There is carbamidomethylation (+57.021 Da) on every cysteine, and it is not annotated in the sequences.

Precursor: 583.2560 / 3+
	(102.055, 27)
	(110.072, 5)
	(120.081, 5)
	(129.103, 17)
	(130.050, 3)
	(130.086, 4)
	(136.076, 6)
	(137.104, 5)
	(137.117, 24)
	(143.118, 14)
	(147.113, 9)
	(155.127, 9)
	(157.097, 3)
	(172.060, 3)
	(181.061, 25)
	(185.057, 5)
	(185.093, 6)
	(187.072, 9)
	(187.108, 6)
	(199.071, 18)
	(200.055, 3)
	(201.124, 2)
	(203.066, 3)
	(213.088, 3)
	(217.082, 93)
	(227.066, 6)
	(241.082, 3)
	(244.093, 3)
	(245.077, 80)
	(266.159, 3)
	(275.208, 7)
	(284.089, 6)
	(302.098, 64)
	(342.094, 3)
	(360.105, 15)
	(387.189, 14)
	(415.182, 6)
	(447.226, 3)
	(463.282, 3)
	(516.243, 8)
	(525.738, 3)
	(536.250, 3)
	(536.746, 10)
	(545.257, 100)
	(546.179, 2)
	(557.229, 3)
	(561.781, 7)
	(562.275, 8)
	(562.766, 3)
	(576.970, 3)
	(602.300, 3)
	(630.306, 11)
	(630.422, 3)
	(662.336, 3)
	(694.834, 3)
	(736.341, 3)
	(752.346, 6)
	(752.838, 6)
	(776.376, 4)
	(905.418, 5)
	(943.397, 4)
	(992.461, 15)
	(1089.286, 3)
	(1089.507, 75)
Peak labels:
147.113 y1 +K
275.208 y2 +K
662.336 y5 +EEE
776.376 y6 +N
905.418 y7 +E
992.461 y8 +S
1089.507 y9 +P
545.257 y9++
630.306 y11++ +GI
694.834 y12++ +E
752.346 y13++ +D
245.077 b2 +DE
360.105 b3 +D
129.103 y1-H2O
130.086 y1-NH3
536.250 y9-H2O++
536.746 y9-NH3++
227.066 b2-H2O
342.094 b3-H2O
217.082 a2
157.097 int PS-CO
185.093 int PS
187.072 int EG
244.093 int EN
284.089 int DEG-H2O
302.098 int DEG
387.189 int EEK
415.182 int DEGI
102.055 imm. E
Proposed peptide: DEDEGIPSENEEEKK - 99%
PTMs: none; Molecular formula: C70H110N18O34; Theoretical neutral mass: 1746.7432 Da; Intensity explained: 74%; Protein: A-kinase anchor protein 13 (AKAP13, Q12802); Species: Homo sapiens

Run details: Species sampled: Homo sapiens. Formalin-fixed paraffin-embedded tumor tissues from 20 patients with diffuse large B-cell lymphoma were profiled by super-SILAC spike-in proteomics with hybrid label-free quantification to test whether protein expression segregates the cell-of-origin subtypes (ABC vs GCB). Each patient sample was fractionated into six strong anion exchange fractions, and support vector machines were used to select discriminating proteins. The sample: material: formalin-fixed paraffin-embedded tumor tissue; clinical group: diffuse large B-cell lymphoma; mixed: patient tumor and super-SILAC cell line standard; extract: tryptic peptides, strong anion exchange fractionation. Proteolysis: trypsin. Fragmentation was done with HCD.